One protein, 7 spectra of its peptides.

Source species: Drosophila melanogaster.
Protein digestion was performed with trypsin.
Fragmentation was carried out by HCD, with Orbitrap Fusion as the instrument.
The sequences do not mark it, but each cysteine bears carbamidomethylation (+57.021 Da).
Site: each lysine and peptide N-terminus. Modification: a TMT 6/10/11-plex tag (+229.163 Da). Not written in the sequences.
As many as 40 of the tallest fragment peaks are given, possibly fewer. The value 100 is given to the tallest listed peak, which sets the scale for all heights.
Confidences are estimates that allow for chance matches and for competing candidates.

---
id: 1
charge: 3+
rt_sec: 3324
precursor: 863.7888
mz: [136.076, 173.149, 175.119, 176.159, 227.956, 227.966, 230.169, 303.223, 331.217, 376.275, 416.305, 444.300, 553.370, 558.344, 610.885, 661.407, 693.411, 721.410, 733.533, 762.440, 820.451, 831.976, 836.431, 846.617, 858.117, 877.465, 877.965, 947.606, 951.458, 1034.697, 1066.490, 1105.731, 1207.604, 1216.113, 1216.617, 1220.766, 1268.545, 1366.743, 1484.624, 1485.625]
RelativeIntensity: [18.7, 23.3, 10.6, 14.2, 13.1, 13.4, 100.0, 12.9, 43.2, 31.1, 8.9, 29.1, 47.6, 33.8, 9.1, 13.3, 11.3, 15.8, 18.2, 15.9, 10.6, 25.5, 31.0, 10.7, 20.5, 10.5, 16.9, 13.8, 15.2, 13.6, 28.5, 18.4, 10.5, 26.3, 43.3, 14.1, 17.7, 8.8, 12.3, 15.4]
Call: TLNYDDDSDTDASTLKK - confident, 99%
Assigned peaks: 376.275 = y1; 733.533 = y2; 846.617 = y3; 1034.697 = y5; 1105.731 = y6; 553.370 = y6^2; 1220.766 = y7; 610.885 = y7^2; 661.407 = y8^2; 762.440 = y10^2; 877.465 = y12^2; 331.217 = b1; 444.300 = b2; 558.344 = b3; 721.410 = b4; 836.431 = b5; 951.458 = b6; 1066.490 = b7; 1268.545 = b9; 1484.624 = b11; 303.223 = a1; 416.305 = a2; 693.411 = a4; 858.117 = precursor-NH3^3; 136.076 = imm Y; 230.169 = cleaved tag; 877.965 = y12^2 isotope; 1485.625 = b11 isotope

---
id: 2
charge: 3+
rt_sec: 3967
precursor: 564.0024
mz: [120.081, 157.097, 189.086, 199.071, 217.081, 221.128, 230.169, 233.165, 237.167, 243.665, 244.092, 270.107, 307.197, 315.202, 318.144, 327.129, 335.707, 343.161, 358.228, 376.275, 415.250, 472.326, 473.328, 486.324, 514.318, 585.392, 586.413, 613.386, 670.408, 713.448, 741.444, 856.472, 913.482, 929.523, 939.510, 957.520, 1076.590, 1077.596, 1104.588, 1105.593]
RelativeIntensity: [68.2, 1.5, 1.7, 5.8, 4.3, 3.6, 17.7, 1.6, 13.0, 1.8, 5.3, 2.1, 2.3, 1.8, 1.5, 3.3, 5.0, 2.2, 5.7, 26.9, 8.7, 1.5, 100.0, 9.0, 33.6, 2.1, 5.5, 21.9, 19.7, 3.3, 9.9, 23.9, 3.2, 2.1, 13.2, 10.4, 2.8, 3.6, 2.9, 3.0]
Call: QGVVGADTFIPK - confident, 99%
Assigned peaks: 376.275 = y1; 473.328 = y2; 237.167 = y2^2; 586.413 = y3; 358.228 = b1; 415.250 = b2; 514.318 = b3; 613.386 = b4; 670.408 = b5; 741.444 = b6; 856.472 = b7; 957.520 = b8; 1104.588 = b9; 939.510 = b8-H2O; 486.324 = a3; 585.392 = a4; 713.448 = a6; 929.523 = a8; 1076.590 = a9; 157.097 = int. GV; 189.086 = int. DT-CO; 199.071 = int. DT-H2O; 217.081 = int. DT; 244.092 = int. GAD; 343.161 = int. VGAD; 120.081 = imm F; 230.169 = cleaved tag; 1077.596 = a9 isotope; 1105.593 = b9 isotope

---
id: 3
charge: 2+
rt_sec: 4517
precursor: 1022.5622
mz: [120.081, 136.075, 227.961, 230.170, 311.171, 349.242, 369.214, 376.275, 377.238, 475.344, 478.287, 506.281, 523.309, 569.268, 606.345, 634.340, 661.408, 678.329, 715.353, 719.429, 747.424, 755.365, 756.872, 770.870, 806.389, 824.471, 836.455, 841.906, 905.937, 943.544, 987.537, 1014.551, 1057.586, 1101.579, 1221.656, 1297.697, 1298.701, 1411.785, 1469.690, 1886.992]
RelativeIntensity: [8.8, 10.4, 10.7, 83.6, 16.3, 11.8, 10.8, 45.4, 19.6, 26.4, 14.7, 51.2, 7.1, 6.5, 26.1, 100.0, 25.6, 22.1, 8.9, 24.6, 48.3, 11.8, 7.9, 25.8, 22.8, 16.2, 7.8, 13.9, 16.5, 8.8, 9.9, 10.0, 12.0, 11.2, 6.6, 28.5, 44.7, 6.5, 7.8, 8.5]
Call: FEQLPVNYYGEVK - confident, 99%
Assigned peaks: 376.275 = y1; 475.344 = y2; 661.408 = y4; 824.471 = y5; 987.537 = y6; 1101.579 = y7; 1297.697 = y9; 377.238 = b1; 506.281 = b2; 634.340 = b3; 747.424 = b4; 943.544 = b6; 1057.586 = b7; 349.242 = a1; 478.287 = a2; 606.345 = a3; 719.429 = a4; 311.171 = int. PVN; 120.081 = imm F; 136.075 = imm Y; 230.170 = cleaved tag; 1298.701 = y9 isotope

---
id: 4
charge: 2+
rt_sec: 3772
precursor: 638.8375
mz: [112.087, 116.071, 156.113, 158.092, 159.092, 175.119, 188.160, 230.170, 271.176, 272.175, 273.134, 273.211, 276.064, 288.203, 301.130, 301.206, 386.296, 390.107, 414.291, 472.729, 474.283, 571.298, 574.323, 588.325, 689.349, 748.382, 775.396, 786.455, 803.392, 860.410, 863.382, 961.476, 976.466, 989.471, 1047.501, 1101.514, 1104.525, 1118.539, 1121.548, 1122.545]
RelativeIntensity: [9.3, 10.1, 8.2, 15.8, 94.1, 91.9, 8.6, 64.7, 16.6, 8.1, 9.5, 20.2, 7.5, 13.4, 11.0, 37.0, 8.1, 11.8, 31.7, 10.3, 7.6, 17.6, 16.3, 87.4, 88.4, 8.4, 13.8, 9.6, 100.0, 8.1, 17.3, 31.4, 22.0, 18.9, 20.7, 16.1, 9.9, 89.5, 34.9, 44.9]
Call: ALCDNWIR - confident, 99%
Assigned peaks: 175.119 = y1; 288.203 = y2; 474.283 = y3; 588.325 = y4; 863.382 = y6; 976.466 = y7; 301.206 = b1; 414.291 = b2; 574.323 = b3; 689.349 = b4; 803.392 = b5; 989.471 = b6; 158.092 = y1-NH3; 271.176 = y2-NH3; 571.298 = y4-NH3; 273.211 = a1; 386.296 = a2; 775.396 = a5; 961.476 = a6; 273.134 = int. NW-CO; 276.064 = int. CD; 301.130 = int. NW; 390.107 = int. CDN; 112.087 = imm R-NH3; 159.092 = imm W; 230.170 = cleaved tag

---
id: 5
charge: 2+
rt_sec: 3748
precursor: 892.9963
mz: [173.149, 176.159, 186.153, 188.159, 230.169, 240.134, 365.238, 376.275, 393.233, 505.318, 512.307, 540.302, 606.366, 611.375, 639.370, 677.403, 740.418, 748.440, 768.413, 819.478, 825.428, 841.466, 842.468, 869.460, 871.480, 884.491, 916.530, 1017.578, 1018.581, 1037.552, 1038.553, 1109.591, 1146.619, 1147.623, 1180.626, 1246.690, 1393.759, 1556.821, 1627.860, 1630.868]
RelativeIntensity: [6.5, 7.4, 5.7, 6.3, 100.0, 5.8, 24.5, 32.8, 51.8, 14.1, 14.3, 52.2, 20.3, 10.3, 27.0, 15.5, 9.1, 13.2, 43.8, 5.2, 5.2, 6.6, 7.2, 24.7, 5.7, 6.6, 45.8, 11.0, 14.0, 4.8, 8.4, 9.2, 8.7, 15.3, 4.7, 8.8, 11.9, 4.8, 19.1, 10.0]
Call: YFVETPAAATEK - confident, 99%
Assigned peaks: 376.275 = y1; 505.318 = y2; 606.366 = y3; 677.403 = y4; 748.440 = y5; 819.478 = y6; 916.530 = y7; 1017.578 = y8; 1146.619 = y9; 393.233 = b1; 540.302 = b2; 639.370 = b3; 768.413 = b4; 869.460 = b5; 1037.552 = b7; 365.238 = a1; 512.307 = a2; 611.375 = a3; 740.418 = a4; 841.466 = a5; 240.134 = int. PAA; 230.169 = cleaved tag; 842.468 = a5 isotope; 1018.581 = y8 isotope

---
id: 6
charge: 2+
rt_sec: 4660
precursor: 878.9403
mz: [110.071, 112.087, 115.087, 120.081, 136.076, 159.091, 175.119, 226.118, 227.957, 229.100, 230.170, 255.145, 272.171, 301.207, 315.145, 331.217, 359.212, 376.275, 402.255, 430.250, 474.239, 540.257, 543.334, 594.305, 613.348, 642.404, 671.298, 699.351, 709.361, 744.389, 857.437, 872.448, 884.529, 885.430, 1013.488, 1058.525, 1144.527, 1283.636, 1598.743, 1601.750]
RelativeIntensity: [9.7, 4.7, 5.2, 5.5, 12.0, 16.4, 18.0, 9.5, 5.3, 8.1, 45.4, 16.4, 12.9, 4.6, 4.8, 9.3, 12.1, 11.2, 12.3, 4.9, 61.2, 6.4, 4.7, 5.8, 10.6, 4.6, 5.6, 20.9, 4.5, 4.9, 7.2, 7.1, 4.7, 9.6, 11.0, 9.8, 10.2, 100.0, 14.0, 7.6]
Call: EDPQWQMPMLPR - confident, 99%
Assigned peaks: 175.119 = y1; 272.171 = y2; 613.348 = y5; 744.389 = y6; 872.448 = y7; 1058.525 = y8; 1283.636 = y10; 359.212 = b1; 474.239 = b2; 699.351 = b4; 885.430 = b5; 1013.488 = b6; 1144.527 = b7; 255.145 = y2-NH3; 331.217 = a1; 857.437 = a5; 226.118 = int. PQ; 229.100 = int. MP; 315.145 = int. QW; 540.257 = int. PQWQ; 671.298 = int. PQWQM; 112.087 = imm R-NH3; 159.091 = imm W; 230.170 = cleaved tag

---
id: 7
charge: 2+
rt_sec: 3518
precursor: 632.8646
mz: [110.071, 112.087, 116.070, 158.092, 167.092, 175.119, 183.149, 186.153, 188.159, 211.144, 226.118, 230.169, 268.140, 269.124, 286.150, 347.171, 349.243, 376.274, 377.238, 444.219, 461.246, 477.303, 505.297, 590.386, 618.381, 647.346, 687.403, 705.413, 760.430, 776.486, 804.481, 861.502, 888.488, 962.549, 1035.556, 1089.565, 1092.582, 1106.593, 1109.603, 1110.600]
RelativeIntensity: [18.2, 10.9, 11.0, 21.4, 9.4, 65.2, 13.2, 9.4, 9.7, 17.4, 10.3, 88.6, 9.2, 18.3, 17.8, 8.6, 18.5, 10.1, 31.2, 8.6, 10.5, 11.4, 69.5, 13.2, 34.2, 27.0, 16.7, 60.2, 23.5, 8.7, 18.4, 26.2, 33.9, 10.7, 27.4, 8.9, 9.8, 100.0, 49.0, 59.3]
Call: FQISVGTQR - confident, 99%
Assigned peaks: 175.119 = y1; 461.246 = y4; 647.346 = y6; 760.430 = y7; 888.488 = y8; 377.238 = b1; 505.297 = b2; 618.381 = b3; 705.413 = b4; 804.481 = b5; 861.502 = b6; 962.549 = b7; 158.092 = y1-NH3; 286.150 = y2-NH3; 444.219 = y4-NH3; 687.403 = b4-H2O; 349.243 = a1; 477.303 = a2; 590.386 = a3; 776.486 = a5; 112.087 = imm R-NH3; 230.169 = cleaved tag

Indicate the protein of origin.
Protein mesh (mesh, Q0KHY3).

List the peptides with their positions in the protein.
QGVVGADTFIPK (300-311), FQISVGTQR (504-512), YFVETPAAATEK (519-530), ALCDNWIR (662-669), FEQLPVNYYGEVK (864-876), EDPQWQMPMLPR (1220-1231), TLNYDDDSDTDASTLKK (1242-1258).

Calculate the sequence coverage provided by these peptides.
83 of the 1454 residues, or 6%.